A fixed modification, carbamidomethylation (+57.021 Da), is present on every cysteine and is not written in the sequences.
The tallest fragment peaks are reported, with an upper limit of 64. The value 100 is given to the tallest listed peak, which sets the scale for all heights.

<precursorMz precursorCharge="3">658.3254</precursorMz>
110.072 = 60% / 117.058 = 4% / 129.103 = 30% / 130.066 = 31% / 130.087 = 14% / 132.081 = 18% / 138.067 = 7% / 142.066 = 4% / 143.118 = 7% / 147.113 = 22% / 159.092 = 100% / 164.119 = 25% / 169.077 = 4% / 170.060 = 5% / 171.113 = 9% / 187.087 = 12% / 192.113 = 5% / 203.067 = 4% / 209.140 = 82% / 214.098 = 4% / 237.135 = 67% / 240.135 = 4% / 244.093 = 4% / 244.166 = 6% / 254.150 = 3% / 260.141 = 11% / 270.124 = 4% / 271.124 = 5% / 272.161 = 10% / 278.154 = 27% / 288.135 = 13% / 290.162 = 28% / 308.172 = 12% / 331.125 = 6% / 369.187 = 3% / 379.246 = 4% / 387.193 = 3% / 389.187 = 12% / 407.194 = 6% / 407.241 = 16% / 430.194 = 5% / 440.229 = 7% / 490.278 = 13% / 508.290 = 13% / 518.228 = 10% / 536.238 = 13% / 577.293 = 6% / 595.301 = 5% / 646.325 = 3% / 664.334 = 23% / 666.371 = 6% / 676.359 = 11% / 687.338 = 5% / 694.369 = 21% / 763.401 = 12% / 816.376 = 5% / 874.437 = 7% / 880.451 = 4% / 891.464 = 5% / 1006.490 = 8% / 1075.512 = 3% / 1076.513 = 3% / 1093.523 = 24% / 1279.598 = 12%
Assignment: HVAVTWWSDQVKEEMK 0.99
Modifications: none | Chemical formula: C89H133N23O26S | Calculated mass: 1971.9513 Da | Mass error: +1.6 ppm | Intensity explained: 82% | Backbone bonds with an ion: 14 of 15 | Protein: Dihydropyrimidinase (DPYS, Q14117) | Protein positions: 132-147 | Protein's organism: Homo sapiens | Order not shown by the fragments: H1-V2
Interpreted peaks: 110.072 [immonium H]; 129.103 [y1-H2O]; 130.087 [y1-NH3]; 143.118 [int(VA-CO)]; 147.113 [y1]; 159.092 [immonium W]; 171.113 [int(VA)]; 203.067 [int(SD)]; 209.140 [a2]; 237.135 [b2]; 244.093 [int(DQ)]; 254.150 [int(AVT-H2O)]; 260.141 [y2-H2O]; 270.124 [int(TW-H2O)]; 272.161 [int(AVT)]; 278.154 [y2]; 288.135 [int(TW)]; 290.162 [b3-H2O]; 308.172 [b3]; 331.125 [int(SDQ)]; 379.246 [a4]; 389.187 [y3-H2O]; 407.194 [y3]; 407.241 [b4]; 430.194 [int(SDQV)]; 490.278 [b5-H2O]; 508.290 [b5]; 518.228 [y4-H2O]; 536.238 [y4]; 646.325 [y5-H2O]; 664.334 [y5]; 666.371 [a6]; 676.359 [b6-H2O]; 694.369 [b6]; 763.401 [y6]; 874.437 [y7-NH3]; 880.451 [b7]; 891.464 [y7]; 1006.490 [y8]; 1075.512 [y9-H2O]; 1076.513 [y9-H2O M+1]; 1093.523 [y9]; 1279.598 [y10]

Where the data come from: Material from Homo sapiens was analysed. Precursors were fragmented using HCD.